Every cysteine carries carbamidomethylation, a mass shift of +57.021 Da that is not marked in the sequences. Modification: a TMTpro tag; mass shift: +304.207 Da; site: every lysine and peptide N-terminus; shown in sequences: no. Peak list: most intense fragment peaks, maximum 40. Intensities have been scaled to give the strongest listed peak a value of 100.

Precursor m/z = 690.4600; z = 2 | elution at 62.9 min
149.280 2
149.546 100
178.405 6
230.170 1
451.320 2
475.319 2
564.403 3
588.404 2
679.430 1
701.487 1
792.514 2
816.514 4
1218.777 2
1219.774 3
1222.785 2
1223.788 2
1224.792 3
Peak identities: 451.320 is y1, 475.319 is b2, 564.403 is y2, 588.404 is b3, 679.430 is y3, 701.487 is b4, 792.514 is y4, 816.514 is b5
Top candidate: GLLLDLK [0.50] or GLILDLK [0.20] or GLILDIK [0.20]
Leucine and isoleucine cannot be told apart here.

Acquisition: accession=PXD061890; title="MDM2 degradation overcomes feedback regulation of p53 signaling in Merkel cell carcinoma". Source organism: Homo sapiens. Peptides were generated by digestion with trypsin. Acquisition: HCD on Orbitrap Fusion Lumos.